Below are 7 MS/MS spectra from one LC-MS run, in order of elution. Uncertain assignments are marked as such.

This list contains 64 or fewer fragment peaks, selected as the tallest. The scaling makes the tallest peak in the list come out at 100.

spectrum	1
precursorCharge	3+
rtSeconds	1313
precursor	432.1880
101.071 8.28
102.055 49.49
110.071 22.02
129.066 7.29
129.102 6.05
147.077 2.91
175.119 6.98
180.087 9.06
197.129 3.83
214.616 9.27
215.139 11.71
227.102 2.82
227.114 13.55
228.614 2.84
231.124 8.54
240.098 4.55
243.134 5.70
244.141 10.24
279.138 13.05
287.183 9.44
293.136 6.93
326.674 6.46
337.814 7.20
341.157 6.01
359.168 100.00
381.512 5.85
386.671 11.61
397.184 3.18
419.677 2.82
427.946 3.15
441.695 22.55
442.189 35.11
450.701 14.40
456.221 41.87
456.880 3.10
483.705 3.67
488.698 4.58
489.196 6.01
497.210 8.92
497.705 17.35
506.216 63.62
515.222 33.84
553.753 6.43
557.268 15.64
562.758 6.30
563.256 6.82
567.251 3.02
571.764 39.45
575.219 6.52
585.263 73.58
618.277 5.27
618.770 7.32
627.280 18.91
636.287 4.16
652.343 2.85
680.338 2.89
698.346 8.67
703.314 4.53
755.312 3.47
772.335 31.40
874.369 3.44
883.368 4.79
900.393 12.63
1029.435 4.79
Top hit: DEGYEIEHDGK as its M+3 isotope - 0.35 or something unlisted - 0.65
Matched peaks: 102.06 (E immonium); 110.07 (H immonium); 129.10 (y_1-18); 228.61 (y_4^2); 293.14 (y_5^2); 456.22 (y_4); 567.25 (y_5-18); 585.26 (y_5); 680.34 (y_6-18); 698.35 (y_6)

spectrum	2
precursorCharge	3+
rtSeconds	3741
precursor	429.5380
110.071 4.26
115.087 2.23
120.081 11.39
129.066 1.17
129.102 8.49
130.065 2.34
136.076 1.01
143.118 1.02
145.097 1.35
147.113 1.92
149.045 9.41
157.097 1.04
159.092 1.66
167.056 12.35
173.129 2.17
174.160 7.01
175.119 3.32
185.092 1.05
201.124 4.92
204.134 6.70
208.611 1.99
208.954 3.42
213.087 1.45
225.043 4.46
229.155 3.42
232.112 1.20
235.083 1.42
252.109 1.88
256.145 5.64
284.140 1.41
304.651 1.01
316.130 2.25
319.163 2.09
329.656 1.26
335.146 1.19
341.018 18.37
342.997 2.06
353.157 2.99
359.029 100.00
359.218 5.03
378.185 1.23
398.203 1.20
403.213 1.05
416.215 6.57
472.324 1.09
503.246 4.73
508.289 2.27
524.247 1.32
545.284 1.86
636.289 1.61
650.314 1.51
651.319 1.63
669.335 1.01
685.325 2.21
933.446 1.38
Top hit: TNHPWFGPDSK as its M+1 isotope - 0.70 or something unlisted - 0.30
Matched peaks: 110.07 (H immonium); 120.08 (F immonium); 129.10 (y_1-18); 147.11 (y_1); 159.09 (W immonium); 335.15 (b_3-18); 353.16 (b_3); 503.25 (y_5); 636.29 (b_5); 650.31 (y_6); 651.32 (y_6+i); 933.45 (y_8)

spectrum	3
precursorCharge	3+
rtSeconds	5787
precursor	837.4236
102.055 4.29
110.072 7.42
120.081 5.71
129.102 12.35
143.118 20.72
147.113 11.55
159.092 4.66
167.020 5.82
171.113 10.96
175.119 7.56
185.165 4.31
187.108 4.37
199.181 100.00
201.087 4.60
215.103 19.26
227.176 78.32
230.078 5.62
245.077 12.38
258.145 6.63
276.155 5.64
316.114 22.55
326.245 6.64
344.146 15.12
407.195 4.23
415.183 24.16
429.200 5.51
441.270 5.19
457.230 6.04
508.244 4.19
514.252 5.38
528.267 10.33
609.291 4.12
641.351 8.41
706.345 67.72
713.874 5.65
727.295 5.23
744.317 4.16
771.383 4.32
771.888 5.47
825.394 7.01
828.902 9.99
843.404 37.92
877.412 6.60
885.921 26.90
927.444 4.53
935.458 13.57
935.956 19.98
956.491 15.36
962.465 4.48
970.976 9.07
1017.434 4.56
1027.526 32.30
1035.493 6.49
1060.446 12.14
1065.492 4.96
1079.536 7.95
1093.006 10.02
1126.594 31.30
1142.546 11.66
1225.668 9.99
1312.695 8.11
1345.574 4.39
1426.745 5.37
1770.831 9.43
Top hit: no peptide assigned

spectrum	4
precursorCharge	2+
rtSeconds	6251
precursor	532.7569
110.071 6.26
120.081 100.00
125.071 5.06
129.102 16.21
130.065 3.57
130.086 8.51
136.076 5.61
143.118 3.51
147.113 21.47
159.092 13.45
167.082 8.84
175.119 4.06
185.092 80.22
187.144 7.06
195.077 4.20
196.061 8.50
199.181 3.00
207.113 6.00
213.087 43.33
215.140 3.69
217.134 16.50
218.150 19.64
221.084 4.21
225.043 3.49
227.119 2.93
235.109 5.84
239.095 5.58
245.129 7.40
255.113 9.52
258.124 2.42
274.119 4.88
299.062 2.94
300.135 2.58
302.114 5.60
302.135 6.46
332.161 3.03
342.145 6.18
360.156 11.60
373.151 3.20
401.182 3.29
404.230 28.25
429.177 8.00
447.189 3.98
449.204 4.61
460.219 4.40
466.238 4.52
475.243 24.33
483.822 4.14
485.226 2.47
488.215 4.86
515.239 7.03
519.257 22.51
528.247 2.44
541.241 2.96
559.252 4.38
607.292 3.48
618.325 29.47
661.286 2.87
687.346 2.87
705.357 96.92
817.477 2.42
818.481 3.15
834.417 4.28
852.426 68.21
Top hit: DPFSVDWAK - 0.75 or something unlisted - 0.25
Matched peaks: 120.08 (F immonium); 129.10 (y_1-18); 130.09 (y_1-17); 147.11 (y_1); 159.09 (W immonium); 185.09 (a_2); 195.08 (b_2-18); 207.11 (int FS-28); 213.09 (b_2); 217.13 (int PF-28); 218.15 (y_2); 235.11 (int FS); 245.13 (int PF); 258.12 (int WA); 274.12 (int DW-28); 302.11 (int DW); 302.14 (int SVD); 332.16 (a_3); 342.15 (b_3-18); 360.16 (b_3); 373.15 (int DWA); 401.18 (int VDW); 404.23 (y_3); 429.18 (b_4-18); 447.19 (b_4); 449.20 (int FSVD); 466.24 (y_8-18^2); 475.24 (y_8^2); 488.22 (int SVDW); 519.26 (y_4); 528.25 (b_5-18); 618.33 (y_5); 661.29 (b_6); 687.35 (y_6-18); 705.36 (y_6); 834.42 (y_7-18); 852.43 (y_7)

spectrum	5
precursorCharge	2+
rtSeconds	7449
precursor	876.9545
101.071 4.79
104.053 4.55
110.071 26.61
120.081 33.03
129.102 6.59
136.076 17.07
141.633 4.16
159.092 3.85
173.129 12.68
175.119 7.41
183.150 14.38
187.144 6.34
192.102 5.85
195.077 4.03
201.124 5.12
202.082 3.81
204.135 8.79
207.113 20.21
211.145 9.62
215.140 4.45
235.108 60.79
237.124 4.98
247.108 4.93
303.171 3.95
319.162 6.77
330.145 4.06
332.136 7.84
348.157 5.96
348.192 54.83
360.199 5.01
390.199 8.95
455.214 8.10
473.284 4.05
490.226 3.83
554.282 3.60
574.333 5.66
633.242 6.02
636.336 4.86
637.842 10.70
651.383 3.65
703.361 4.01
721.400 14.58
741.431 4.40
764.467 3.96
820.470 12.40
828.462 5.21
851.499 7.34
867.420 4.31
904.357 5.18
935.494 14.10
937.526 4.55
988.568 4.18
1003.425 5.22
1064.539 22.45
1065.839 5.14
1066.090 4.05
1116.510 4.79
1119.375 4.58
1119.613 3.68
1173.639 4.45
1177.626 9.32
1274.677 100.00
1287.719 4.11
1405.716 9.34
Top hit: no peptide assigned

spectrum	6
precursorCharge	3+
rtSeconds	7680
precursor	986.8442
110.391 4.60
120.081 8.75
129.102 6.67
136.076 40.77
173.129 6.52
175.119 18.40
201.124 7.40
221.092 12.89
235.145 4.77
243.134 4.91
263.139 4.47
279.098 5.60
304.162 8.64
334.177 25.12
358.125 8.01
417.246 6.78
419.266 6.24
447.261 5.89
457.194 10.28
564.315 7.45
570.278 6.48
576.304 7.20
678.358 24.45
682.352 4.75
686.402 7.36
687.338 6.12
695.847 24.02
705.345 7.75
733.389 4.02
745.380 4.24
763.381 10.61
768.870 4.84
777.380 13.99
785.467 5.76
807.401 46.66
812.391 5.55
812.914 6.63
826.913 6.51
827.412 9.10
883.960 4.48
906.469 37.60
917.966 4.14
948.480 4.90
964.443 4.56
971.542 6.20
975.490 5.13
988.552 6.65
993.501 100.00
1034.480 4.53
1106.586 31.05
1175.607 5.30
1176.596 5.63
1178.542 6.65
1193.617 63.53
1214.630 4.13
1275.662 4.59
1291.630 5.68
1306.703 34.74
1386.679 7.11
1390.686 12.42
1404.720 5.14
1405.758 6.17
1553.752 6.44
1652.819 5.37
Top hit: YGLLDETQNKLDYVLALTVENFLER as its M+2 isotope - 0.90
Matched peaks: 120.08 (F immonium); 136.08 (Y immonium); 173.13 (int TV-28); 175.12 (y_1); 201.12 (int TV); 221.09 (b_2); 235.15 (int YV-28); 243.13 (int LE); 263.14 (int YV); 279.10 (int DY); 304.16 (y_2); 334.18 (b_3); 417.25 (y_3); 419.27 (a_4); 447.26 (b_4); 564.32 (y_4); 678.36 (y_5); 687.34 (b_12-17^2); 695.85 (b_12^2); 768.87 (b_13-17^2); 777.38 (b_13^2); 807.40 (y_6); 826.91 (b_14^2); 827.41 (b_14^2+i); 906.47 (y_7); 1034.48 (b_9); 1275.66 (b_11); 1390.69 (b_12); 1553.75 (b_13); 1652.82 (b_14)

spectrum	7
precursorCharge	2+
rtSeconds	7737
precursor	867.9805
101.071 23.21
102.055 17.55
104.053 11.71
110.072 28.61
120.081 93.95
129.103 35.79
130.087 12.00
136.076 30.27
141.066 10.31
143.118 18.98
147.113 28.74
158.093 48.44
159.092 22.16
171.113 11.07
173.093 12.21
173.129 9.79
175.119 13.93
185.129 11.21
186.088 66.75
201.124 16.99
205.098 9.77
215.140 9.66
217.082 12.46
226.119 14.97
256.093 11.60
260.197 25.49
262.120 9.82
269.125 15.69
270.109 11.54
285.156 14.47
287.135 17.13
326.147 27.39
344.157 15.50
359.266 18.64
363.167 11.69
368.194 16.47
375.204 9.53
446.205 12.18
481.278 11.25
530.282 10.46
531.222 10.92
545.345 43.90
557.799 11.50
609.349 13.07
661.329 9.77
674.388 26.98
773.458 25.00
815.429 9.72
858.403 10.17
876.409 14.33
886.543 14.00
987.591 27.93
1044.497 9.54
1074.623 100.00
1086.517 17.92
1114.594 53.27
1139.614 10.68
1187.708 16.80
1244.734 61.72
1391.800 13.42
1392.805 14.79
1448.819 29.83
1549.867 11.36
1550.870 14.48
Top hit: unknown

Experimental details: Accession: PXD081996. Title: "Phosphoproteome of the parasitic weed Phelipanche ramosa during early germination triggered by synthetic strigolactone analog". The study examines protein phosphorylation changes in conditioned seeds of the root parasitic weed branched broomrape during early germination induced by the synthetic strigolactone analog rac-GR24. Conditioned seeds were treated with GR24 or water for 30 min and 6 h, and peptides before and after phosphopeptide enrichment were profiled. Only one run is deposited here. Phenol protein extraction with phosphatase inhibitors, SP3 trypsin digestion, TiO2 phosphopeptide enrichment; nanoLC (PepMap Neo C18, 120 min gradient) on Orbitrap Exploris 240, data-dependent HCD, label-free. Sample conditions: organism: Phelipanche ramosa; material: seeds. The digestion used trypsin. How were the spectra acquired? On Orbitrap Exploris 240, using HCD.